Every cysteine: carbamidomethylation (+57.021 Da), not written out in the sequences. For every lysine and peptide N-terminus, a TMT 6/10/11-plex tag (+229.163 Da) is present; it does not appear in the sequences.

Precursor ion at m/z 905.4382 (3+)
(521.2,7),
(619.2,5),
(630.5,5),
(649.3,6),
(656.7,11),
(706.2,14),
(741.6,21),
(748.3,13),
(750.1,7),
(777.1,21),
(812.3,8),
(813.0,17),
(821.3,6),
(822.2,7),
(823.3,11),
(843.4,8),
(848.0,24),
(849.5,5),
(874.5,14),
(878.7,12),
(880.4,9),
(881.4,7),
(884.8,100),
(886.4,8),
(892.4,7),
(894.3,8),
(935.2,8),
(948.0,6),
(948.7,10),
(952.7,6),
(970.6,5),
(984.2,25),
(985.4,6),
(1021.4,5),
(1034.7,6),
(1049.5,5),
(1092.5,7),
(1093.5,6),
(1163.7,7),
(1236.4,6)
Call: ISMGFDLSEMDM(+15.99)QHVVQFAQR
Assignment confidence: possible
Runners-up: ISMGFDLSEM(+15.99)DMQHVVQFAQR, unlikely
From protein: Nucleolar protein 56 (PAPYR_10545, A0ABQ8UBD6)
Protein positions: 1065-1085
Organism: Paratrimastix pyriformis
Measured neutral mass: 2713.293 Da
Peak identities, assuming the first: 521.2 [y4] | 630.5 [y10++] | 649.3 [y5] | 748.3 [y6] | 880.4 [b6] | 984.2 [b15++]

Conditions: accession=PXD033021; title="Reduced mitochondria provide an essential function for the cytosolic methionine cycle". Sample: Paratrimastix pyriformis. The sample: material: cells; tmt channels: differential centrifugation subcellular fractions (LOPIT). Peptides were produced with trypsin as the protease. Run on Orbitrap Fusion, fragmented with CID. Fragments were measured at unit resolution, so match them within 0.5 m/z.